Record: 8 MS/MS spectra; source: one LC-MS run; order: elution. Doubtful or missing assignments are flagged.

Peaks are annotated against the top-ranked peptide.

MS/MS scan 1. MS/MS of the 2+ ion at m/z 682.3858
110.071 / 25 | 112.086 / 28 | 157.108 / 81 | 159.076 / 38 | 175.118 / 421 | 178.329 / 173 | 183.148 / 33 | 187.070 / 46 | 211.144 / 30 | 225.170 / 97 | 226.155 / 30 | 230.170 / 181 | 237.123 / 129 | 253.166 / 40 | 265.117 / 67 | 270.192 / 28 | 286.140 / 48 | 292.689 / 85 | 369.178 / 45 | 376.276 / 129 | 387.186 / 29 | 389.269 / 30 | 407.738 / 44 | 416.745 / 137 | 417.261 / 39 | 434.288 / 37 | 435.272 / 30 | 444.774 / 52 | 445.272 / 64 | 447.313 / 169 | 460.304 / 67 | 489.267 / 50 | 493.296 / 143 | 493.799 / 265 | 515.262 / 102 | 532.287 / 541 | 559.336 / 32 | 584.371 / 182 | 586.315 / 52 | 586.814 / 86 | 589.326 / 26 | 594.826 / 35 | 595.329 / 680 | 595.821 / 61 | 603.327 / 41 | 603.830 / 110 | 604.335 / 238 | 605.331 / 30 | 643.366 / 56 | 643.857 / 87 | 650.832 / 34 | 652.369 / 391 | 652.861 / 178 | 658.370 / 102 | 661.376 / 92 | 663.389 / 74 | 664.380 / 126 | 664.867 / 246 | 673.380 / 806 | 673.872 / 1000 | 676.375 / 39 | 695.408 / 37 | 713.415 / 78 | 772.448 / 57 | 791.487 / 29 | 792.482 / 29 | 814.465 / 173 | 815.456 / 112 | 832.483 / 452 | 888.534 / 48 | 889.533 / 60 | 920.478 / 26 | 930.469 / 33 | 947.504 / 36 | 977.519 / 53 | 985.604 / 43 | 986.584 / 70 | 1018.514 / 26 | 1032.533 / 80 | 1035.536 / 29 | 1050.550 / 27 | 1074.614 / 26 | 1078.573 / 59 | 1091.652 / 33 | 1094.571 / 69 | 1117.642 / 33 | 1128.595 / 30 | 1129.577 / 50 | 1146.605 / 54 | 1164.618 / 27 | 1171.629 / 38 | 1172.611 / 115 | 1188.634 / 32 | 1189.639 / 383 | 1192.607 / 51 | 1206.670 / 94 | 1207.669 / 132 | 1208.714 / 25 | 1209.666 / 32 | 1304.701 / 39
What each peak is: 673.87 [precursor-NH3^2+], 673.38 [precursor-H2O^2+], 595.33 [b8^2+], 532.29 [b4], 832.48 [y5], 175.12 [y1], 1189.64 [b8], 604.34 [y8^2+], 230.17 [tag ion], 814.47 [y5-H2O], 416.75 [y5^2+], 1207.67 [y8], 1172.61 [b8-NH3], 815.46 [y5-NH3], 658.37 [internal DANK[TMT6plex]], 515.26 [b4-NH3], 586.81 [b8-NH3^2+], 157.11 [y1-H2O], 1094.57 [y7], 595.82 [y8-NH3^2+], 586.32 [b8-H2O^2+], 187.07 [internal DA], 407.74 [y5-H2O^2+], 603.33 [b5], 253.17 [b2-NH3], 417.26 [b3], 1171.63 [b8-H2O], 159.08 [internal DA-CO], 947.50 [y6], 389.27 [a3], 112.09 [immonium R-NH3], 270.19 [b2], 1074.61 [b7]
Hits:
#1 RLFDANK[TMT6plex]DR	0.99
Formula: C56[13C]4H99N18[15N]O17; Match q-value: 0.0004; Protein: Glucose-6-phosphate isomerase (GPI, P06744)

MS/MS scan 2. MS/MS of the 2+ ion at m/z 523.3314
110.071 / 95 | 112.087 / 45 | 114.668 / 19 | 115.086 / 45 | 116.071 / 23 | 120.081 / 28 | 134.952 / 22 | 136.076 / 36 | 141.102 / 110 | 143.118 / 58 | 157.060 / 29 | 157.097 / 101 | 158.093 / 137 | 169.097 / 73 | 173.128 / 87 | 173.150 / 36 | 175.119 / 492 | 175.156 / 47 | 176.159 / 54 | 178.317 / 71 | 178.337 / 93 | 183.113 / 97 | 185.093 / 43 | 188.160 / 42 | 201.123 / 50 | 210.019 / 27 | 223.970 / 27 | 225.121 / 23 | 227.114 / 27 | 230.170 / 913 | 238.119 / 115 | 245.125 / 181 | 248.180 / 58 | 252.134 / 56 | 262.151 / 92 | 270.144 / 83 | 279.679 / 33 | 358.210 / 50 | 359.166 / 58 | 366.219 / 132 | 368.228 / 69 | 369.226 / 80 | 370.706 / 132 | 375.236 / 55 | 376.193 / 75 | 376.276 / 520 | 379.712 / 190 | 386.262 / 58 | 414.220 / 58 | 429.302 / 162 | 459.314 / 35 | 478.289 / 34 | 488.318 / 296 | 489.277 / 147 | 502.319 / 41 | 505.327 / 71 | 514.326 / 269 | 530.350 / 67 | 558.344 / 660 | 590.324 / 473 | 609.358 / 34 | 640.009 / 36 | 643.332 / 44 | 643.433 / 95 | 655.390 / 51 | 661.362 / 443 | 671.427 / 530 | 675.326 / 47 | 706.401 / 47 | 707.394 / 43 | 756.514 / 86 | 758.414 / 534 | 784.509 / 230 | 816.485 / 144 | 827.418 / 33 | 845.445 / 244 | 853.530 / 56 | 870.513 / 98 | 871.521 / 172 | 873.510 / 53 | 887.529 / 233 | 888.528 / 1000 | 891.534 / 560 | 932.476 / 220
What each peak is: 230.17 [tag ion], 558.34 [b3], 671.43 [b4], 175.12 [y1], 488.32 [y4], 514.33 [precursor-H2O^2+], 784.51 [b5], 245.13 [y2-NH3], 429.30 [b2], 158.09 [y1-NH3], 643.43 [a4], 262.15 [y2], 756.51 [a5], 530.35 [a3], 853.53 [b6-H2O], 375.24 [y3], 358.21 [y3-NH3], 112.09 [immonium R-NH3]
Hits:
#1 K[TMT6plex]AELLSR	0.45
#2 [TMT6plex]-KAELLSR	0.10
#3 anything else	0.45
Localization is not certain.

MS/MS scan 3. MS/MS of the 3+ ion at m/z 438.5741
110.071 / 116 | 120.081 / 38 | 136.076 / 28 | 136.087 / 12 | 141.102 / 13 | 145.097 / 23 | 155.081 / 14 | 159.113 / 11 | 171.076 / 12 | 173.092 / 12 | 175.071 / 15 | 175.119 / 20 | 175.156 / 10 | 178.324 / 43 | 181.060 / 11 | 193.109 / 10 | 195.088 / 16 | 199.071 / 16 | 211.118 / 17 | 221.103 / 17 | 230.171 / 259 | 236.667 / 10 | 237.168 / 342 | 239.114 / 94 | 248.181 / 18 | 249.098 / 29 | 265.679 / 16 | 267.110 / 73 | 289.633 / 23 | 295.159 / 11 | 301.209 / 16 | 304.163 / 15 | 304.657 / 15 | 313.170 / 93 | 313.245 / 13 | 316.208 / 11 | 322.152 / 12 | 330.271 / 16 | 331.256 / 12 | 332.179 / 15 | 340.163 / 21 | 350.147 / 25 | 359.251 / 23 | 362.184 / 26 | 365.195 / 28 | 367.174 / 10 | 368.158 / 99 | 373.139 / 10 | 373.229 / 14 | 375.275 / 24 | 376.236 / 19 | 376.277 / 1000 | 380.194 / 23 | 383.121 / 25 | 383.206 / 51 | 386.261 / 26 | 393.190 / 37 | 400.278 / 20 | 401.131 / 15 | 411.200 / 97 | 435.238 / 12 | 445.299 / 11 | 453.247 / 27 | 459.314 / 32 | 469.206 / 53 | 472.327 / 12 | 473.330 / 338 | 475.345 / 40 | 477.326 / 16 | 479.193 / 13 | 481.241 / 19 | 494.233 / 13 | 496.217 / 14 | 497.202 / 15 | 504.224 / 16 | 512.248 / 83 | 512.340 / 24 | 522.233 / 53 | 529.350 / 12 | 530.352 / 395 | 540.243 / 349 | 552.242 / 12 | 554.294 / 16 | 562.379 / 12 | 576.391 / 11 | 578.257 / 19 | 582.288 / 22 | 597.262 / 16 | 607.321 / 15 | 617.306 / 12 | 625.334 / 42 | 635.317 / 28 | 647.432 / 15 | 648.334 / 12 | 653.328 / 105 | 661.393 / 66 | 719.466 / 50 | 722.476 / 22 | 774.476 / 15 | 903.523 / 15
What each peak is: 376.28 [y1], 530.35 [y3], 540.24 [b5], 237.17 [y2^2+], 473.33 [y2], 230.17 [tag ion], 110.07 [immonium H], 653.33 [b6], 368.16 [internal THE], 411.20 [b4], 239.11 [internal TH], 512.25 [a5], 267.11 [internal HE], 661.39 [y4], 522.23 [b5-H2O], 469.21 [internal TTHE], 383.21 [a4], 625.33 [a6], 393.19 [b4-H2O], 249.10 [internal HE-H2O], 635.32 [b6-H2O], 362.18 [internal HEI-H2O], 350.15 [internal THE-H2O], 512.34 [y3-H2O], 359.25 [y1-NH3], 145.10 [a2], 380.19 [internal HEI], 340.16 [internal TTH], 481.24 [internal THEI], 211.12 [internal TH-CO], 221.10 [internal TH-H2O], 265.68 [y3^2+], 774.48 [y5], 903.52 [y6], 155.08 [b2-H2O], 322.15 [internal TTH-H2O], 173.09 [b2]
Hits:
#1 ATTHEIMGPK[TMT6plex]	0.99
Formula: C54[13C]4H97N14[15N]O17S; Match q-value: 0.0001; Protein: Phosphatidylinositol-binding clathrin assembly protein (PICALM, Q13492)

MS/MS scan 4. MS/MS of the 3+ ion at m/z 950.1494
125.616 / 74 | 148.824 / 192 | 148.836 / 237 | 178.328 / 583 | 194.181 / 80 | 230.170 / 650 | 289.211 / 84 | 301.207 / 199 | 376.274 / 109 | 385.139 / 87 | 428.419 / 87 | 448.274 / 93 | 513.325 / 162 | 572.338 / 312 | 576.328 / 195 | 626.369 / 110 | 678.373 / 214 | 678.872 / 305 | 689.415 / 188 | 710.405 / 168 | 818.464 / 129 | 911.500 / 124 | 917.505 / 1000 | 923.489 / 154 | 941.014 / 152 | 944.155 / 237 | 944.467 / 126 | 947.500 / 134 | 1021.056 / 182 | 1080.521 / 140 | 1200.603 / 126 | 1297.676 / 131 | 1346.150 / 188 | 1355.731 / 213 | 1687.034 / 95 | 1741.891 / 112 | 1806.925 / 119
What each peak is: 230.17 [tag ion], 572.34 [y5^2+], 678.87 [y7^2+ isotope], 678.37 [y7^2+], 1355.73 [y7], 301.21 [b1], 576.33 [b3], 689.42 [b4], 947.50 [b6], 818.46 [b5], 626.37 [y3], 376.27 [y1], 448.27 [b2]
Hits:
#1 [TMT6plex]-AFQLEEGEETEPDC[Carbamidomethyl]K[TMT6plex]YSK[TMT6plex] picked at isotope +1	0.99
Formula: C116[13C]12H198N25[15N]3O42S; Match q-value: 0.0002; Protein: Coilin (COIL, P38432)

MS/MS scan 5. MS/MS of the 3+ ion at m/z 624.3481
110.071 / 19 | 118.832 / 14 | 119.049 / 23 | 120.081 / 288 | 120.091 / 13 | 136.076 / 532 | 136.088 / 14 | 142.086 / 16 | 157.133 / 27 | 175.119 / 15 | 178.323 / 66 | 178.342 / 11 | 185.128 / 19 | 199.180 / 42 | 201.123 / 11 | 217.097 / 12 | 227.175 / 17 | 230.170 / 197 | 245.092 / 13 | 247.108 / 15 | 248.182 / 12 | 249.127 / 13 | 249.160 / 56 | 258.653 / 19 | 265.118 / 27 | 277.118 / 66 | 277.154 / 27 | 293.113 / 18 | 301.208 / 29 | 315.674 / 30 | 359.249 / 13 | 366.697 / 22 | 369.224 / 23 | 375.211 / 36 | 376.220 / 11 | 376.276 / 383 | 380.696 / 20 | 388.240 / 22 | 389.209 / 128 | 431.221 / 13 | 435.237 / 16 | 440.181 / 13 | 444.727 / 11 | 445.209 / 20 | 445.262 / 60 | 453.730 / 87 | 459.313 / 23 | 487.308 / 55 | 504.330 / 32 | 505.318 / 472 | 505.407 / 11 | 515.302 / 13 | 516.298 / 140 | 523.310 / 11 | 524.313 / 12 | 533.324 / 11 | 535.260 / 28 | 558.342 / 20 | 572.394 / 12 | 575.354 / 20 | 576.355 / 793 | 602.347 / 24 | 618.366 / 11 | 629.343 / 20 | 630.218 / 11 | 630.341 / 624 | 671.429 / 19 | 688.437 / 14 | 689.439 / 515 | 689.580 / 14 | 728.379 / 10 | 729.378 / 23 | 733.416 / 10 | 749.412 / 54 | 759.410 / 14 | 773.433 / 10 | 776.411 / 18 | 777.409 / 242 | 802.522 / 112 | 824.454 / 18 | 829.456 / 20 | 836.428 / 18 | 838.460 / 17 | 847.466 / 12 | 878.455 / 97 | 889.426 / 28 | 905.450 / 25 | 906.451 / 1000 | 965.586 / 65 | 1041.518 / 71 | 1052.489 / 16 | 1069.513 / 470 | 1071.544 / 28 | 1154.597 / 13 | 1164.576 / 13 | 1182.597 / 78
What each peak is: 906.45 [b7], 576.36 [y3], 630.34 [b5], 136.08 [immonium Y], 689.44 [y4], 505.32 [y2], 1069.51 [b8], 376.28 [y1], 120.08 [immonium F], 777.41 [b6], 230.17 [tag ion], 516.30 [b4], 802.52 [y5], 878.46 [a7], 1182.60 [b9], 1041.52 [a8], 277.12 [internal FE], 965.59 [y6], 445.26 [b3], 249.16 [internal YI-CO], 487.31 [y2-H2O], 749.41 [a6], 199.18 [internal II-CO], 301.21 [b1], 889.43 [b7-NH3], 265.12 [internal EY-CO], 157.13 [internal IA-CO], 277.15 [internal YI], 602.35 [a5], 388.24 [b2], 558.34 [y3-H2O], 671.43 [y4-H2O], 185.13 [internal IA], 293.11 [internal EY], 227.18 [internal II], 1052.49 [b8-NH3], 440.18 [internal FEY], 359.25 [y1-NH3], 1154.60 [a9]
Hits:
#1 [TMT6plex]-ASGANFEYIIAEK[TMT6plex]	0.99
Formula: C80[13C]8H137N17[15N]2O25; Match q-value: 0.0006; Protein: Enoyl-CoA hydratase, mitochondrial (ECHS1, P30084)

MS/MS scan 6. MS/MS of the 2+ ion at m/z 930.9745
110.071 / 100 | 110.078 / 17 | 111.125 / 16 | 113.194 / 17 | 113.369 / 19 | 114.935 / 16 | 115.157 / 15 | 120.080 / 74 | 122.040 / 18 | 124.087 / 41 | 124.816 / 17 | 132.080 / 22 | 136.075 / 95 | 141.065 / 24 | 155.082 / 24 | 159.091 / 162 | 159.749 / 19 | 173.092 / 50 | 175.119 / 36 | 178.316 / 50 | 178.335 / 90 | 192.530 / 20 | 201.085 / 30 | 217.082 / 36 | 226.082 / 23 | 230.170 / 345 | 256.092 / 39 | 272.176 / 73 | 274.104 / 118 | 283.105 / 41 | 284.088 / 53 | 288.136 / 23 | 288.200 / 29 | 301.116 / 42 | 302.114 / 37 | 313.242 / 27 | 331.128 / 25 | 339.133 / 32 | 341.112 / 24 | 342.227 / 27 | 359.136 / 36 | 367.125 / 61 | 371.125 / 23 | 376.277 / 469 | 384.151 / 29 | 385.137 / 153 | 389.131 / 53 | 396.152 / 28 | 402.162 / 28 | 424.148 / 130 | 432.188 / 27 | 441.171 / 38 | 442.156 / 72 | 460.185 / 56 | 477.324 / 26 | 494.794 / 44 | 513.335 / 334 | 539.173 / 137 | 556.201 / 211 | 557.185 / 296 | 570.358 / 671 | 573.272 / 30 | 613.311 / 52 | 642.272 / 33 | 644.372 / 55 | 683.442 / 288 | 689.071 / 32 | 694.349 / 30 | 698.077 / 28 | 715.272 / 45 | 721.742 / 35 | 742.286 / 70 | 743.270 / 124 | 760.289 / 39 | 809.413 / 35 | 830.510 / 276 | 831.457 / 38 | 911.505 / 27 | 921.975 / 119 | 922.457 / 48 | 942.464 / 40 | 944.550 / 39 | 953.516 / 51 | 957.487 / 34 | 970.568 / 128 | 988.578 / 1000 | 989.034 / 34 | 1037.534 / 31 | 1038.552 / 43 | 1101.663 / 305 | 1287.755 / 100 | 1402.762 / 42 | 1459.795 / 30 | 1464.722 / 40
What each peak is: 988.58 [y7], 570.36 [y3], 376.28 [y1], 230.17 [tag ion], 513.34 [y2], 1101.66 [y8], 557.19 [b6-NH3], 683.44 [y4], 830.51 [y5], 556.20 [b6-H2O], 159.09 [immonium W], 385.14 [b4-NH3], 970.57 [y7-H2O], 743.27 [b7-NH3], 921.98 [precursor-H2O^2+], 274.10 [internal GDT], 1287.76 [y9], 110.07 [immonium H], 120.08 [immonium F], 442.16 [b5-NH3], 742.29 [b7-H2O], 460.19 [internal TGDW], 644.37 [y9^2+], 284.09 [b3-NH3], 389.13 [internal DTGD], 922.46 [precursor-NH3^2+], 494.79 [y7^2+], 301.12 [b3], 1402.76 [y10], 283.11 [b3-H2O], 256.09 [internal GDT-H2O], 760.29 [b7], 441.17 [b5-H2O], 302.11 [internal DW], 359.14 [internal GDW], 217.08 [internal DT], 1459.80 [y11], 384.15 [b4-H2O], 402.16 [b4], 331.13 [internal GDTG]
Hits:
#1 QGDTGDWIGTFLGHK[TMT6plex]	0.99
Formula: C81[13C]4H126N21[15N]O25; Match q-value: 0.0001; Protein: Serine-threonine kinase receptor-associated protein (STRAP, Q9Y3F4)

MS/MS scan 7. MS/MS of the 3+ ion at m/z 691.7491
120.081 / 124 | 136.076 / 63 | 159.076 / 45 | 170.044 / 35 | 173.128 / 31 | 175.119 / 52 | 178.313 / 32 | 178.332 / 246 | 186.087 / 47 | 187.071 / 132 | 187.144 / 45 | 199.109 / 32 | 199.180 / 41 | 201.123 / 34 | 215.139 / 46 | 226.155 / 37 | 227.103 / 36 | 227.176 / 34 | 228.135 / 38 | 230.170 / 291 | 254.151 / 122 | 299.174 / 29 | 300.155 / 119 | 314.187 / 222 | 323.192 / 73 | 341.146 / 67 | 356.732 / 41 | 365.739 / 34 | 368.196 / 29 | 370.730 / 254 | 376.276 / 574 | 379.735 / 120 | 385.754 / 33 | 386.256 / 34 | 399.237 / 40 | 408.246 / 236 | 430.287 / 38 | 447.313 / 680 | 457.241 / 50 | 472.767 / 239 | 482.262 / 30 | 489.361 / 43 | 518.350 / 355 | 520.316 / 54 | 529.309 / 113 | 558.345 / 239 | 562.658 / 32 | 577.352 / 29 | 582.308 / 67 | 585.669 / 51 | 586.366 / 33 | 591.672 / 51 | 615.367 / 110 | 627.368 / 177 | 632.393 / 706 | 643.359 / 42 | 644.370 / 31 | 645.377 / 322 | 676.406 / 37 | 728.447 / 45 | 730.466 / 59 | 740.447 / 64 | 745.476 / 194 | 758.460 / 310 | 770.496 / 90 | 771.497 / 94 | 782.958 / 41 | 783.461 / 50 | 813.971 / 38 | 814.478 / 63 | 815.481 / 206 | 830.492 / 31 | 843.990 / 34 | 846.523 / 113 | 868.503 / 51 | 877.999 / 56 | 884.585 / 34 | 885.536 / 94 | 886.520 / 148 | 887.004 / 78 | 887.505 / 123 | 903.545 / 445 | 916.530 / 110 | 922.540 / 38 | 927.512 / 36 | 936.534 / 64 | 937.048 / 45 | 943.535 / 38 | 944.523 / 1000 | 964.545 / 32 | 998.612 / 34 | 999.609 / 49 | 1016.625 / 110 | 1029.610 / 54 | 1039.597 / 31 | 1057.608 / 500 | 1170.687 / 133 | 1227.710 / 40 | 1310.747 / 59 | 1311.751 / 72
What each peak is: 944.52 [b6], 632.39 [y4], 447.31 [y2], 376.28 [y1], 1057.61 [b7], 903.55 [y7], 518.35 [y3], 645.38 [b3], 758.46 [b4], 230.17 [tag ion], 370.73 [b4-H2O^2+], 472.77 [b6^2+], 558.35 [b2], 408.25 [b5^2+], 314.19 [b3-H2O^2+], 815.48 [b5], 745.48 [y5], 627.37 [b3-H2O], 886.52 [y7-NH3], 1170.69 [b8], 187.07 [internal GE], 379.74 [b4^2+], 300.16 [internal LGE], 529.31 [b7^2+], 846.52 [y6], 1016.63 [y8], 615.37 [y4-NH3], 916.53 [a6], 885.54 [y7-H2O], 323.19 [b3^2+], 1311.75 [b10-H2O isotope], 740.45 [b4-H2O], 814.48 [b13^2+ isotope], 1310.75 [b10-H2O], 730.47 [a4], 1029.61 [a7], 999.61 [y8-NH3], 186.09 [internal NA], 215.14 [internal TL], 187.14 [internal TL-CO], 728.45 [y5-NH3], 159.08 [internal GT], 199.18 [internal LI-CO], 399.24 [b5-H2O^2+], 1227.71 [b9], 228.14 [internal LN], 430.29 [b1], 813.97 [b13^2+], 227.18 [internal LI], 998.61 [y8-H2O], 201.12 [internal SL], 173.13 [internal SL-CO], 1039.60 [b7-H2O], 299.17 [internal LNA]
Hits:
#1 [TMT6plex]-K[Lactyl]QSLGELIGTLNAAK[TMT6plex]	0.75
#2 anything else	0.25

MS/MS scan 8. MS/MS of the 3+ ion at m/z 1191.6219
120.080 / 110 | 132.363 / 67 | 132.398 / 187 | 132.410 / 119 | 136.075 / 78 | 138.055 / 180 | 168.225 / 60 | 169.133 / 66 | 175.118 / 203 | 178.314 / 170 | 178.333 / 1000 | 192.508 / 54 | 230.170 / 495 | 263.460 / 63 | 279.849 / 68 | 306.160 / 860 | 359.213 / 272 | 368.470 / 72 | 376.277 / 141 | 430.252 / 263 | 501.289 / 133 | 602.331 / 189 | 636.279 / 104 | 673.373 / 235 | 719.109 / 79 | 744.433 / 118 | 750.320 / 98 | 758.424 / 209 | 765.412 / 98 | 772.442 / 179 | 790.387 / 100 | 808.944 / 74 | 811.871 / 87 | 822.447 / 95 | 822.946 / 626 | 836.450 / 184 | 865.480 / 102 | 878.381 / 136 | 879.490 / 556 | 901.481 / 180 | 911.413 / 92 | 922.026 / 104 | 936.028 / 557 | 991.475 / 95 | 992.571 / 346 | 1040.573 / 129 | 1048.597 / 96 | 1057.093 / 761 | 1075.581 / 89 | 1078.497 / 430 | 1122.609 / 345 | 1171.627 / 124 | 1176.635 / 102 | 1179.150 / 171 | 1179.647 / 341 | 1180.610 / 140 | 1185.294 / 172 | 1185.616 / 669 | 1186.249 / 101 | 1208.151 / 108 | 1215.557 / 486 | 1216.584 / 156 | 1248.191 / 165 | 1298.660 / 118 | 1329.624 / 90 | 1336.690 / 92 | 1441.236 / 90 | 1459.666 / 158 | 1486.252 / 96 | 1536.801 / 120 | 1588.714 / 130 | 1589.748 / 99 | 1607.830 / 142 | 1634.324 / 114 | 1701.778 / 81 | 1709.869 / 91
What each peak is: 306.16 [y2], 1057.09 [b15^2+], 1185.62 [precursor-NH3^3+], 822.95 [b11^2+], 936.03 [b13^2+], 879.49 [b12^2+], 230.17 [tag ion], 1215.56 [y10], 1078.50 [y9], 992.57 [b14^2+], 1122.61 [b16^2+], 1179.65 [b17^2+ isotope], 359.21 [b1], 430.25 [b2], 673.37 [b5], 758.42 [b10^2+], 175.12 [y1], 602.33 [b4], 901.48 [b7], 772.44 [b6], 1185.29 [precursor-H2O^3+], 1179.15 [b17^2+], 1459.67 [y12], 878.38 [y7], 501.29 [b3], 1588.71 [y13], 636.28 [y5], 750.32 [y6], 1048.60 [b15-NH3^2+], 991.48 [y8], 1441.24 [y22-H2O^2+]
Hits:
#1 [TMT6plex]-EAATAVEQEK[TMT6plex]EILLEMIHSIQNSQDMR picked at isotope +1	0.99
Formula: C146[13C]8H257N39[15N]2O51S2; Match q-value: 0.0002; Protein: BAG family molecular chaperone regulator 2 (BAG2, O95816)

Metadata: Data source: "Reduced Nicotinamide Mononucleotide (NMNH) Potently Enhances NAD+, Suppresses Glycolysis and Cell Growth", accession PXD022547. Organism(s): Homo sapiens. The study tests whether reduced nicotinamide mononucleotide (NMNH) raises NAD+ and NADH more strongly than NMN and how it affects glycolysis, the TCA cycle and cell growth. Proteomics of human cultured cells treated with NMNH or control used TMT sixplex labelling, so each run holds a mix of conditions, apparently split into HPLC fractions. Experimental condition: material: cultured cells. The proteins were cleaved with trypsin. Acquired on Orbitrap Fusion Lumos with HCD.